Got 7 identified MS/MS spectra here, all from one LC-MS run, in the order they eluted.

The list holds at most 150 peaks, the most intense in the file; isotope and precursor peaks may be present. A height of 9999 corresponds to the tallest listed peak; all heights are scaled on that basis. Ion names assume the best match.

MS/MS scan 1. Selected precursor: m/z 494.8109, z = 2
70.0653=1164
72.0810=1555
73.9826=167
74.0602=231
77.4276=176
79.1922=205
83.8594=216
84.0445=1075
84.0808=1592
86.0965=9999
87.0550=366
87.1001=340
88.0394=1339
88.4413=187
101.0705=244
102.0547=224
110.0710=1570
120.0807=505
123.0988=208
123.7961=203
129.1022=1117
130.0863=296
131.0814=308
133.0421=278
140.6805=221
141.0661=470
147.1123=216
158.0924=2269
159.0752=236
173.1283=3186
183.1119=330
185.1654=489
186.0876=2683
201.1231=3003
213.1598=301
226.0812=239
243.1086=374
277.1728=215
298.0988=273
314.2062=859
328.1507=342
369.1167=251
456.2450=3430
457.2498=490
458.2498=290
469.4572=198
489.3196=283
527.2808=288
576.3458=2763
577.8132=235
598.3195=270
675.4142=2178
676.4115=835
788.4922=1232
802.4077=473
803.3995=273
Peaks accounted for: 147.1123 y1 +K, 489.3196 y4 +SVR, 576.3458 y5 +S, 675.4142 y6 +V, 788.4922 y7 +I, 201.1231 b2 +SL, 314.2062 b3 +I, 129.1022 y1-H2O, 130.0863 y1-NH3, 183.1119 b2-H2O, 173.1283 a2, 185.1654 internal IV-CO, 213.1598 internal IV, 72.0810 Imm-V, 84.0808 Imm-K-NH3, 86.0965 Imm-L/I, 87.1001 Imm-L/I isotope, 676.4115 y6 isotope
Best candidate: SLIVSSVRK
Estimated confidence: 99%
Elemental formula: C43H81N13O13
Measured neutral mass: 987.607 Da
Order taken from the database: S1-L2, S6-R8
Probable co-eluting peptide: NAGFAAPPDK [z=2] - 186.0876 b2, 243.1086 b3, 456.2450 y4, 527.2808 y5, 598.3195 y6, 802.4077 y8

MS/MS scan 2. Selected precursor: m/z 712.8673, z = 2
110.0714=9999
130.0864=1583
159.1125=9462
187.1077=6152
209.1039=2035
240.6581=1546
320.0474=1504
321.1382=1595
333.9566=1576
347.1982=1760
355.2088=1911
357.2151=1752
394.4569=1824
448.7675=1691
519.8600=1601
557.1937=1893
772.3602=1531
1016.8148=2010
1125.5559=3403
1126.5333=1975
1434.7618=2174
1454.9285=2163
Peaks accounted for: 355.2088 y3 +HAK, 1125.5559 y10, 187.1077 b2 +SV, 357.2151 b4 +IG, 772.3602 b7 +YDH, 130.0864 y1-NH3, 159.1125 a2, 209.1039 internal HA, 110.0714 Imm-H
Best candidate: SVIGYDHNALHAK
Estimated confidence: 90%
Elemental formula: C63H97N19O19
Measured neutral mass: 1423.720 Da
Order taken from the database: S1-V2, Y5-H7, N8-L10, H11-K13

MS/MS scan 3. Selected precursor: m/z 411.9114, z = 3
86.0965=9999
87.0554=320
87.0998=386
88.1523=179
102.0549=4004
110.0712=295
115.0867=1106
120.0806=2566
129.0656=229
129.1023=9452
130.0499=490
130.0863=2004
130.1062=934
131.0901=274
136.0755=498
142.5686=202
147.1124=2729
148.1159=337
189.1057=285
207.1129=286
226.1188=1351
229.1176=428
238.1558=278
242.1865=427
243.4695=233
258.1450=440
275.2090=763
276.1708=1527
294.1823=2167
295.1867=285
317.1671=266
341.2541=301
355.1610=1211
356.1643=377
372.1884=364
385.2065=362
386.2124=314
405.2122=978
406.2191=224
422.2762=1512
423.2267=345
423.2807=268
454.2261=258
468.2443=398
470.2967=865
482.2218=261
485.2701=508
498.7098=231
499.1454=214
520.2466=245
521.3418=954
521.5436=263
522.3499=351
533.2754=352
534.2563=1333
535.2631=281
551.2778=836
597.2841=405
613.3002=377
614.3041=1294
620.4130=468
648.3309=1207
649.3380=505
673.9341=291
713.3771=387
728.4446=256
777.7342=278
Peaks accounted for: 147.1124 y1 +K, 275.2090 y2 +K, 422.2762 y3 +F, 521.3418 y4 +V, 620.4130 y5 +V, 258.1450 b2 +KE, 372.1884 b3 +N, 485.2701 b4 +L, 614.3041 b5 +E, 713.3771 b6 +V, 129.1023 y1-H2O, 130.0863 y1-NH3, 355.1610 b3-NH3, 468.2443 b4-NH3, 597.2841 b5-NH3, 229.1176 internal EV, 276.1708 internal FK, 86.0965 Imm-L/I, 87.0554 Imm-N, 102.0549 Imm-E, 120.0806 Imm-F, 87.0998 Imm-L/I isotope, 130.1062 y1-H2O isotope, 131.0901 y1-NH3 isotope, 148.1159 y1 isotope, 356.1643 b3-NH3 isotope, 423.2807 y3 isotope, 522.3499 y4 isotope
Best candidate: KENLEVVFKK
Estimated confidence: 99%
Elemental formula: C57H96N14O16
Measured neutral mass: 1232.712 Da
Order taken from the database: K1-E2

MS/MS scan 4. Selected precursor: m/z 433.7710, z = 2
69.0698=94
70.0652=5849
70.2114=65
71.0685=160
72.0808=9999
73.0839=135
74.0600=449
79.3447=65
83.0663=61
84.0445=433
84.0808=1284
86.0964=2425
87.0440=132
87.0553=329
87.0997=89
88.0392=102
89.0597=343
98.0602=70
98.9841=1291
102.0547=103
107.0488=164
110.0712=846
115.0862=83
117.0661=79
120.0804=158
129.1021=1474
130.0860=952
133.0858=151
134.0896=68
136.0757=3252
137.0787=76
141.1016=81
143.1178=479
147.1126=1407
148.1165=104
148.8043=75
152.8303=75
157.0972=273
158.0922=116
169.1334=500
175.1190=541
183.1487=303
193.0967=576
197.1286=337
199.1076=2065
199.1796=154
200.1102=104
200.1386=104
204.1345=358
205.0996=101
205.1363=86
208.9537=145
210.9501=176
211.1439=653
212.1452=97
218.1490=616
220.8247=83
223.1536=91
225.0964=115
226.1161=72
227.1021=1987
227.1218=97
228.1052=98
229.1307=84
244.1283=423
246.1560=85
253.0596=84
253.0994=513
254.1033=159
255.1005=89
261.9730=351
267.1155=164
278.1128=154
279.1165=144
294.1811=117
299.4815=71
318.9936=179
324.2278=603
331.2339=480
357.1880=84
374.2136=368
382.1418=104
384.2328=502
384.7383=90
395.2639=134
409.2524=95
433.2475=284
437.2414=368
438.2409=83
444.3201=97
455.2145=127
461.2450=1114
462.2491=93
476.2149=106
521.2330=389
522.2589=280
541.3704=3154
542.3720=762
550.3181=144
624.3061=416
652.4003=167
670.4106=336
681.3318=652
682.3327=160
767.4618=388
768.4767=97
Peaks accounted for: 147.1126 y1 +K, 218.1490 y2 +A, 331.2339 y3 +I, 444.3201 y4 +L, 541.3704 y5 +P, 670.4106 y6 +E, 767.4618 y7 +P, 384.2328 y7^2, 197.1286 b2 +VP, 129.1021 y1-H2O, 130.0860 y1-NH3, 200.1386 y2-H2O, 652.4003 y6-H2O, 169.1334 a2, 183.1487 internal PL-CO, 199.1076 internal PE-CO, 211.1439 internal PL, 227.1021 internal PE, 324.2278 internal PLI, 395.2639 internal PLIA, 437.2414 internal PEPL, 550.3181 internal PEPLI, 70.0652 Imm-P, 72.0808 Imm-V, 84.0445 Imm-E-H2O, 84.0808 Imm-K-NH3, 86.0964 Imm-L/I, 102.0547 Imm-E, 71.0685 Imm-P isotope, 73.0839 Imm-V isotope, 87.0997 Imm-L/I isotope, 148.1165 y1 isotope, 200.1102 internal PE-CO isotope, 212.1452 internal PL isotope, 228.1052 internal PE isotope, 384.7383 y7^2 isotope, 438.2409 internal PEPL isotope, 542.3720 y5 isotope
Best candidate: VPEPLIAK
Estimated confidence: 99%
Elemental formula: C41H71N9O11
Measured neutral mass: 865.527 Da
Order taken from the database: none

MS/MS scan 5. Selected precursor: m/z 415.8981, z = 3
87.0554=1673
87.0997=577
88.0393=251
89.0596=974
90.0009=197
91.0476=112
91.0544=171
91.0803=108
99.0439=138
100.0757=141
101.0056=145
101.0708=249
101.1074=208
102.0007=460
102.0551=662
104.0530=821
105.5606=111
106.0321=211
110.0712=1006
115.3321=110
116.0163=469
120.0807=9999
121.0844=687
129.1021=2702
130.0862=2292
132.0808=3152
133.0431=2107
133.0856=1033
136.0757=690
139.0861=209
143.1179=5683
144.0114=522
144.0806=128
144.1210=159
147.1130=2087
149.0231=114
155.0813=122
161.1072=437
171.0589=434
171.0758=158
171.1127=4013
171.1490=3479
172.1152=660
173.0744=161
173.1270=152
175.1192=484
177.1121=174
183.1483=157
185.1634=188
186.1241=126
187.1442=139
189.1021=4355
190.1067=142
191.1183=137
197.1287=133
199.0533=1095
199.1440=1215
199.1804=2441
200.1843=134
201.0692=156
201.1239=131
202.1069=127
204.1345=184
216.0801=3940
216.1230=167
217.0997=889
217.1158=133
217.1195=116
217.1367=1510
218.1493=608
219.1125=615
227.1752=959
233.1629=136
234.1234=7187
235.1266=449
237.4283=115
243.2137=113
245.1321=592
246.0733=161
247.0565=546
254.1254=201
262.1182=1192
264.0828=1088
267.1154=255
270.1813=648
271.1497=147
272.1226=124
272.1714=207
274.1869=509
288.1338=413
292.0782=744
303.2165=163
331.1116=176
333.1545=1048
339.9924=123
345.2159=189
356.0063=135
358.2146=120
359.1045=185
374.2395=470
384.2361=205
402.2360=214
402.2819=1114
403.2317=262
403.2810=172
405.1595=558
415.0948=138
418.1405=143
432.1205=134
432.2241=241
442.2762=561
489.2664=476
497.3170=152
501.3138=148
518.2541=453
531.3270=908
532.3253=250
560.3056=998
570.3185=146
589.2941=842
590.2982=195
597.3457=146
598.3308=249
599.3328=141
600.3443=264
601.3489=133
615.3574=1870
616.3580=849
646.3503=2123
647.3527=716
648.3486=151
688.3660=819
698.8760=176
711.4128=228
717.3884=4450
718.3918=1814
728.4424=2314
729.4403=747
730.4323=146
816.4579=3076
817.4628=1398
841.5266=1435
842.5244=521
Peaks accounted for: 147.1130 y1 +K, 345.2159 y3 +PT, 501.3138 y4 +R, 615.3574 y5 +N, 728.4424 y6 +L, 841.5266 y7 +L, 292.0782 b2 +C[+57.0215]M, 405.1595 b3 +I, 129.1021 y1-H2O, 130.0862 y1-NH3, 597.3457 y5-H2O, 598.3308 y5-NH3, 711.4128 y6-NH3, 133.0431 a1, 264.0828 a2, 87.0554 Imm-N, 101.1074 Imm-K, 104.0530 Imm-M, 599.3328 y5-NH3 isotope, 616.3580 y5 isotope, 729.4403 y6 isotope, 842.5244 y7 isotope
Best candidate: C[+57.0215]MILLNRPTK
Estimated confidence: 99%
Elemental formula: C53H96N16O14S2
Measured neutral mass: 1244.672 Da
Order taken from the database: C1-M2, P8-T9

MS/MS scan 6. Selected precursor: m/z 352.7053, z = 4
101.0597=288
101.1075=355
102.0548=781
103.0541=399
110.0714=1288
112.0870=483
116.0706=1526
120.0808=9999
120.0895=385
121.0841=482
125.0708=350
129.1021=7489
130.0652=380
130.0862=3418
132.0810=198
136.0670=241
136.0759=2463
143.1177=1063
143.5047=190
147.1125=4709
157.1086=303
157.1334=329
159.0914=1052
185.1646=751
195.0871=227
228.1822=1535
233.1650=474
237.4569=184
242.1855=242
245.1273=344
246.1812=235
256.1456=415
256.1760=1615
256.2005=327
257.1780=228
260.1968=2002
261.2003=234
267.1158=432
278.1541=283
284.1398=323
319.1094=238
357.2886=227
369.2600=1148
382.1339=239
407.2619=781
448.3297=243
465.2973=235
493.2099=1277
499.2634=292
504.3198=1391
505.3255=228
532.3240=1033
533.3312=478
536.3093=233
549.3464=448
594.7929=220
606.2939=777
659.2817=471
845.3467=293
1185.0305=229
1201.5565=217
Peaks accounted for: 147.1125 y1 +K, 260.1968 y2 +L, 407.2619 y3 +F, 504.3198 y4 +P, 256.1760 b2 +RV, 369.2600 b3 +I, 532.3240 b4 +Y, 129.1021 y1-H2O, 130.0862 y1-NH3, 242.1855 y2-H2O, 120.0808 b2-NH3^2, 228.1822 a2, 245.1273 internal PF, 101.1075 Imm-K, 102.0548 Imm-E, 112.0870 Imm-R-NH3, 136.0759 Imm-Y, 257.1780 b2 isotope, 261.2003 y2 isotope, 505.3255 y4 isotope, 533.3312 b4 isotope
Best candidate: RVIYKEDPFLK
Estimated confidence: 99%
Elemental formula: C67H106N16O17
Measured neutral mass: 1406.792 Da
Order taken from the database: R1-V2, K5-D7

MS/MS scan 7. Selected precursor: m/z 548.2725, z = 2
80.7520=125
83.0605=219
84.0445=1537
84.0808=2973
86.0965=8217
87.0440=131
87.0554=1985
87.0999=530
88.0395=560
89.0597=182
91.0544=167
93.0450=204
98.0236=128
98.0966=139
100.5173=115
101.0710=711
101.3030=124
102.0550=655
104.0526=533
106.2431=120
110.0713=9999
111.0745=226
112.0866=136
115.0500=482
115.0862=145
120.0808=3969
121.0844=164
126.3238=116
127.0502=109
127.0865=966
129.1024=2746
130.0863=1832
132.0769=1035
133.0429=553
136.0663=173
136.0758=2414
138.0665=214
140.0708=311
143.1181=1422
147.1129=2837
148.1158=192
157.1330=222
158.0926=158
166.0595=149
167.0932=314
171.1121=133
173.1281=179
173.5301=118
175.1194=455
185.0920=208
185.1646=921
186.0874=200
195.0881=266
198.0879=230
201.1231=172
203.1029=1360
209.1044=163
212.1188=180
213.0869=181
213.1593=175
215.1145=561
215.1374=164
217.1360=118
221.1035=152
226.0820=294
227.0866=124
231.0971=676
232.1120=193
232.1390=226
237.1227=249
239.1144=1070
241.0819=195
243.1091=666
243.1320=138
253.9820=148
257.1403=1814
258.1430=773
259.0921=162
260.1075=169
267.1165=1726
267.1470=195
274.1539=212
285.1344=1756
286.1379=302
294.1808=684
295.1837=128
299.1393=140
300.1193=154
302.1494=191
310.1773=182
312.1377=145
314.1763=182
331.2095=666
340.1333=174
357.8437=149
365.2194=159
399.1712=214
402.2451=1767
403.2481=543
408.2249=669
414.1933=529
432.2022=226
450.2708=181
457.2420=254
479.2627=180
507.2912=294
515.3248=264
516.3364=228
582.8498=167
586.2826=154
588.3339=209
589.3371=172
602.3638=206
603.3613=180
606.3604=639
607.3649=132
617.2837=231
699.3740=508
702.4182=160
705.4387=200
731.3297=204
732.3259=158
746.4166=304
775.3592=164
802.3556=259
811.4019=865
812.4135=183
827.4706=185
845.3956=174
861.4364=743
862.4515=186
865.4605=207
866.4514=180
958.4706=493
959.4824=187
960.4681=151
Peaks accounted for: 147.1129 y1 +K, 294.1808 y2 +F, 365.2194 y3 +A, 479.2627 y4 +N, 811.4019 y7 +FNA, 958.4706 y8 +F, 285.1344 b2 +HF, 432.2022 b3 +F, 617.2837 b5 +NA, 731.3297 b6 +N, 802.3556 b7 +A, 129.1024 y1-H2O, 130.0863 y1-NH3, 414.1933 b3-H2O, 257.1403 a2, 84.0808 Imm-K-NH3, 87.0554 Imm-N, 110.0713 Imm-H, 120.0808 Imm-F, 111.0745 Imm-H isotope, 121.0844 Imm-F isotope, 148.1158 y1 isotope, 258.1430 a2 isotope, 286.1379 b2 isotope, 295.1837 y2 isotope, 959.4824 y8 isotope
Best candidate: HFFNANAFK
Estimated confidence: 99%
Elemental formula: C53H70N14O12
Measured neutral mass: 1094.530 Da
Order taken from the database: N4-A5

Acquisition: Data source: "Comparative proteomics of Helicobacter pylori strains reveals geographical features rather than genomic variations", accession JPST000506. Experimental condition: organism: Helicobacter pylori. Cleavage enzyme: trypsin.